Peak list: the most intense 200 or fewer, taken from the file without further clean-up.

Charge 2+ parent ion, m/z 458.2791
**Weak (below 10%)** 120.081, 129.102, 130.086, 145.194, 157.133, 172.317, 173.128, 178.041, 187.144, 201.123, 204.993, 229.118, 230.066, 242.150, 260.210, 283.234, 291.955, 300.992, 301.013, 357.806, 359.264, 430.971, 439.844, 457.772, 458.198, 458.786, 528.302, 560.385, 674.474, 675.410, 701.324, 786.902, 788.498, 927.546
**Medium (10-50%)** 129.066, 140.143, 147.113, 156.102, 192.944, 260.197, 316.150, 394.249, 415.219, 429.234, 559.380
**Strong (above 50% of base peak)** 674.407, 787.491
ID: GAIDK(lac)VLK 0.90
PTMs: lactylation on K5
Calculated mass: 914.5437 Da
Error: -0.0 ppm
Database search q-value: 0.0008
Order taken from the database: G1-A2
Annotation: 129.066: b2, 129.102: y1-18, 130.086: y1-17, 147.113: y1, 201.123: ID-28 internal, 229.118: ID internal, 242.150: b3, 260.197: y2, 316.150: DK(lac) internal, 359.264: y3, 394.249: y6^2, 415.219: DK(lac)V internal, 429.234: IDK(lac) internal, 528.302: IDK(lac)V internal, 559.380: y4, 560.385: y4 13C, 674.407: y5, 675.410: y5 13C, 787.491: y6, 788.498: y6 13C

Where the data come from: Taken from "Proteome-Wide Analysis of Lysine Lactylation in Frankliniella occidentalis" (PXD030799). The sample was taken from Frankliniella sp. BIOUG14947-G11. Sample conditions: material: whole insect; extract: anti-lactyllysine immunoaffinity enrichment. Protein cleavage by trypsin. Instrument = Q Exactive HF; fragmentation = HCD.